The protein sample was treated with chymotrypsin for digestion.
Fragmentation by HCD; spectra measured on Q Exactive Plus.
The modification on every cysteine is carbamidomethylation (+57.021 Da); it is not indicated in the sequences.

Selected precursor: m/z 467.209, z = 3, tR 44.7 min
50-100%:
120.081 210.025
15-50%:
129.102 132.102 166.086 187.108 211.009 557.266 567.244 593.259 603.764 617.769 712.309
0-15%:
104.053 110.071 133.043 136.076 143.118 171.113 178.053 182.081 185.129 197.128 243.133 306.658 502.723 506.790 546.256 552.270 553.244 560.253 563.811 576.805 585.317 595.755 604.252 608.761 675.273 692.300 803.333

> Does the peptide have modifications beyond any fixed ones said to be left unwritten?
Yes - deamidation on Q9.

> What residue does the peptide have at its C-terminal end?
Phenylalanine, symbol F.

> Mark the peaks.
104.053 -> imm M, 120.081 -> imm F, 133.043 -> imm C(cam), 166.086 -> y1, 187.108 -> a2, 502.723 -> b8(2+), 557.266 -> b5, 567.244 -> b9(2+), 593.259 -> y9(2+), 608.761 -> b10-H2O(2+), 617.769 -> b10(2+), 712.309 -> y5

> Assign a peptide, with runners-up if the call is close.
DVREGMCRQ[+0.9840]TF (prob. 99%)

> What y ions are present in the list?
y1, y5 and y9.